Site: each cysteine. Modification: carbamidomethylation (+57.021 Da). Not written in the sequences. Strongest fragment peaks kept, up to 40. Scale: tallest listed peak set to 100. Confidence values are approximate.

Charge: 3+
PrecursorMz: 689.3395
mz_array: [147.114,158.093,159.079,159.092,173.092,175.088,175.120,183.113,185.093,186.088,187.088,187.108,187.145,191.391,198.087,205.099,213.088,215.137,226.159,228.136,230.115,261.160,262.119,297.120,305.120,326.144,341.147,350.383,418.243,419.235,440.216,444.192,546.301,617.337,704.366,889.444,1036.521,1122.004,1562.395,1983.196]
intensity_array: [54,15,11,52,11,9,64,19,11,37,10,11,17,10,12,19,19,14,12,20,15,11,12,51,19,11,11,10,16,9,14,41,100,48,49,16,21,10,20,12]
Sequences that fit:
1. FGGDPDQVTIFGQSAGAGSVR, 0.90
Elemental formula: C89H136N26O31 | Calculated mass: 2064.9865 Da | Bonds covered: 9 of 20 | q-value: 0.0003 | Protein match: Carboxylesterase type B domain-containing protein (SMACR_06703, A0A8S8ZV89) | Taxon: Sordaria macrospora
Peak assignments: y6 546.30; y1 175.12; y8 704.37; y7 617.34; internal GQ 186.09; y11 1036.52; internal QV 228.14; b2 205.10; internal DP 213.09; y4 418.24; y10 889.44; y1-NH3 158.09; internal PDQV 440.22; b3 262.12; internal IF 261.16; internal PDQ 341.15; internal DP-CO 185.09; internal SV 187.11; b2-H2O 187.09

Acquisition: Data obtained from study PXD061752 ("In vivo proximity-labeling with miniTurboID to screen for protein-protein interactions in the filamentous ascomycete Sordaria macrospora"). Source organism: Sordaria macrospora. Sample conditions: material: mycelium, biotin affinity-enriched proteins; medium: Biomalt maize medium. The proteins were cleaved with trypsin. The experiment used Q Exactive HF as its mass spectrometer. These are deconvoluted peaks, so an ion of higher charge, the precursor included, can appear at its 1+ m/z.